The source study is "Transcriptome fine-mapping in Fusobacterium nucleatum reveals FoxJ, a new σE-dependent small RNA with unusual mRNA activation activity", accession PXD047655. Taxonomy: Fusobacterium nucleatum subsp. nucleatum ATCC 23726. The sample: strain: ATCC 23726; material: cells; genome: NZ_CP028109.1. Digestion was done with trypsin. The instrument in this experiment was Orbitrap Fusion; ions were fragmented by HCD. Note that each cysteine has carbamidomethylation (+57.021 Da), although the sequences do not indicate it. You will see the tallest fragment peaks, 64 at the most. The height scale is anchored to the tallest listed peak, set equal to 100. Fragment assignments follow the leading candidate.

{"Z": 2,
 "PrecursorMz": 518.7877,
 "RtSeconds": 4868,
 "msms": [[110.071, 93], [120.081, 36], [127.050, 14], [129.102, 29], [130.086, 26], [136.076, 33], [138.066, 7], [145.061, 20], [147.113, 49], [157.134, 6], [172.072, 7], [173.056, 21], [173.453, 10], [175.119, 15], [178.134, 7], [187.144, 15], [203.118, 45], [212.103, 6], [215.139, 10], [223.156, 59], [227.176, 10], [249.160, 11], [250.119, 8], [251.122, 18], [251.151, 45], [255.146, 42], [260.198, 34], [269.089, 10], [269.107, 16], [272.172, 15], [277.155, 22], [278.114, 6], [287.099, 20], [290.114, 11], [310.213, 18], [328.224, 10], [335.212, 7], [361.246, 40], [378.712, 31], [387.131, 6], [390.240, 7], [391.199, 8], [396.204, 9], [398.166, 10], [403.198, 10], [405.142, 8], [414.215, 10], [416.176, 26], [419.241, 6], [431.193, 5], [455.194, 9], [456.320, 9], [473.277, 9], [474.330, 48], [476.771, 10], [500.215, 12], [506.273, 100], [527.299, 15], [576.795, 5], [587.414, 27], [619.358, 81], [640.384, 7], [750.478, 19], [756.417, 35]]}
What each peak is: y1 147.113, y2 260.198, y3 361.246, y4 474.330, y5 587.414, y6 750.478, b2 173.056, b3 287.099, y1-H2O 129.102, y1-NH3 130.086, y4-H2O 456.320, b3-H2O 269.089, a2 145.061, int. LLT-H2O 310.213, int. LLT 328.224, int. YLL 390.240, int. NYL 391.199, imm Y 136.076
ID: DGNYLLTIK - 99%
Modified residues: none
Monoisotopic mass: 1035.5601 Da
Error: +0.8 ppm
Cleavages seen: 7 of 8
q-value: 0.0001
Measured neutral mass: 1035.561 Da
Order not shown by the fragments: D1-G2
Probably mixed in: FMHISFPR, 2+, precursor 517.77. Ions: y1 175.119, y2 272.172, b3 416.176, y3 419.241, y4 506.273, y5 619.358, y6 756.417